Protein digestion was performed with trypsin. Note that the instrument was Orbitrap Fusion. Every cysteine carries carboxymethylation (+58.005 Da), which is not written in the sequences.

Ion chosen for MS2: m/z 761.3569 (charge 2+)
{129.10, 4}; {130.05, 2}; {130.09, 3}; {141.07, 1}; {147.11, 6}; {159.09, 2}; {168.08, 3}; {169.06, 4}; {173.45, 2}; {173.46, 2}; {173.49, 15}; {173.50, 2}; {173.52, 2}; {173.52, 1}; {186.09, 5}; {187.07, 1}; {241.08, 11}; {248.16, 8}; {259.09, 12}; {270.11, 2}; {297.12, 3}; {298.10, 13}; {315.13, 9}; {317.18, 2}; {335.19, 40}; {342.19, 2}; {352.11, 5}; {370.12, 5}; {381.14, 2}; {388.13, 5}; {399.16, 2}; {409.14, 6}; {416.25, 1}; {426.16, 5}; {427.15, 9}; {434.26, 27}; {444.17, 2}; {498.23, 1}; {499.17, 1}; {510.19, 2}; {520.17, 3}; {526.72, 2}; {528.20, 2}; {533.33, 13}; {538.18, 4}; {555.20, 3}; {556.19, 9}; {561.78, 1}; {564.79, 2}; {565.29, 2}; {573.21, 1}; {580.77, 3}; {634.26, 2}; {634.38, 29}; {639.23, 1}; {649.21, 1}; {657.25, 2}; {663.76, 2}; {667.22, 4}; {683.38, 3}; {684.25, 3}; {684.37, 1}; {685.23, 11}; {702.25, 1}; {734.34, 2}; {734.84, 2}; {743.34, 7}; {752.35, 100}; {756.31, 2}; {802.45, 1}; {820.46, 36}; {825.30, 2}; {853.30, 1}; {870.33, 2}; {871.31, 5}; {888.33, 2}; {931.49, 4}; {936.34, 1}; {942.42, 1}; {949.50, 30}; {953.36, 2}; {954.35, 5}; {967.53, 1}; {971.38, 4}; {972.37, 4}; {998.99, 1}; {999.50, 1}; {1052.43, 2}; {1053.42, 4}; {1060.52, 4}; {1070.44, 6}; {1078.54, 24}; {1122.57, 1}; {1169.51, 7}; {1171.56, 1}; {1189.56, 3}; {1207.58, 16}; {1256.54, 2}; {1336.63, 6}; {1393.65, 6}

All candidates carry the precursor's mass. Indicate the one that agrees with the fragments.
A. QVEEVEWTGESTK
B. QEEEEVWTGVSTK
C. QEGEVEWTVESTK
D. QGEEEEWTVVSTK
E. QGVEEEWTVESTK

Pick D, QGEEEEWTVVSTK.

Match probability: 99%
Fragment annotation: p-H2O++ (752.35), y3 (335.19), y7 (820.46), y8 (949.50), y6 (634.38), y4 (434.26), y9 (1078.54), y10 (1207.58), y5 (533.33), b3-NH3 (298.10), int EE (259.09), int EE-H2O (241.08), b6-NH3 (685.23), b5-NH3 (556.19), b3 (315.13), b4-NH3 (427.15), y2 (248.16), b10-H2O (1169.51), y12 (1393.65), y11 (1336.63), b9-H2O (1070.44), y1 (147.11), b4-H2O (426.16), b2 (186.09), int EEE (388.13), int EEE-H2O (370.12), b7-NH3 (871.31), y8-H2O (931.49), y9-H2O (1060.52), y1-H2O (129.10), b8-H2O (971.38), b2-NH3 (169.06), b5-H2O (555.20), b6-H2O (684.25), y1-NH3 (130.09), b3-H2O (297.12), b2-H2O (168.08), y10-H2O (1189.56), b7-H2O (870.33), b11-H2O (1256.54), b4 (444.17), b7 (888.33), Imm-W (159.09), y3-H2O (317.18), b6 (702.25), int GE (187.07), y4-H2O (416.25), y7-H2O (802.45)